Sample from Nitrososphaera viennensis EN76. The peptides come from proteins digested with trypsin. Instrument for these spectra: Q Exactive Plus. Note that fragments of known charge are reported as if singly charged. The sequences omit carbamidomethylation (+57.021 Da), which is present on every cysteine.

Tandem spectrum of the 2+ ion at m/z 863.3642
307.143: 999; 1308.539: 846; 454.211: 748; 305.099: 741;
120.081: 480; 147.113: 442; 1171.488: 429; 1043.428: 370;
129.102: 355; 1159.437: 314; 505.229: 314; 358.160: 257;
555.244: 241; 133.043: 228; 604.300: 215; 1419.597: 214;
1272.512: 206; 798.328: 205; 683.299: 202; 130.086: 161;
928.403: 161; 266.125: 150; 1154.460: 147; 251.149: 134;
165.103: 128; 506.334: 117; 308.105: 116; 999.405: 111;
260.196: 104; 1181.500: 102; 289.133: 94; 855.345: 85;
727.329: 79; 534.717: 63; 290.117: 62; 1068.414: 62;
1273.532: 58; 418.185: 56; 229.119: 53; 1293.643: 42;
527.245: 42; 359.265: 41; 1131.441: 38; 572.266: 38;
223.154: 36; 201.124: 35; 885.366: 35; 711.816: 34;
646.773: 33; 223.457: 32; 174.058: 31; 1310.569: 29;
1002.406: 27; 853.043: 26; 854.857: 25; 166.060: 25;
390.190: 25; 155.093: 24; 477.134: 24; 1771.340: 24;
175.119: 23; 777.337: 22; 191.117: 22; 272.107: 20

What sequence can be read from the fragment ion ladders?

The neutral mass is 1724.714 Da for the 2+ precursor at m/z 863.3642.

y ladder as read from the C-terminus, with water plus a proton (19.018) as the base:
y1 147.113: +128.095 = K
y2 307.143: +160.030 = C(+57.02)
y3 454.211: +147.068 = F
y5 727.329: +273.118 = a gap (could be C(+57.02) + L/I, or S + W, in either order)
y7 928.403: +201.074 = a gap (could be N + S, in either order)
y8 1043.428: +115.025 = D
y9 1171.488: +128.060 = Q
y10 1308.539: +137.051 = H
Difference between MH+ and the last y ion: 417.18 = an unread stretch

Series: b; read from: N-terminus; start: a proton (1.007):
b1 174.058: +173.051 = M with the terminal +42.01
b2 305.099: +131.041 = M
b3 418.185: +113.086 = L/I
b4 555.244: +137.059 = H
b5 683.299: +128.055 = Q
b6 798.328: +115.029 = D
b7 885.366: +87.038 = S
b8 999.405: +114.039 = N
b9 1159.437: +160.032 = C(+57.02)
b10 1272.512: +113.075 = L/I
b11 1419.597: +147.085 = F
The gap from the last b ion to the whole peptide (MH+, less water) is 288.11, which corresponds to a gap (could be C(+57.02) + K, in either order)

The peptide assignment is [Acetyl]-MMLHQDSNCIFCK, for which the calculated mass is 1724.714 Da. Note that the steps do not separate L from I.

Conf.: confident
Ion assignments:
ion	m/z
immonium F	120.081
y1-H2O	129.102
y1-NH3	130.086
immonium C(cam)	133.043
y1	147.113
b1	174.058
int LH-CO	223.154
int LH	251.149
int HQ	266.125
y2-H2O	289.133
y2-NH3	290.117
b2	305.099
y2	307.143
int FC	308.105
a3	390.190
b3	418.185
y3	454.211
a4	527.245
b4	555.244
b5	683.299
y5	727.329
b6	798.328
prec-NH3^2	854.857
b7	885.366
y7	928.403
b8	999.405
y8	1043.428
a9	1131.441
y9-NH3	1154.460
b9	1159.437
y9	1171.488
b10	1272.512
y10	1308.539
b11	1419.597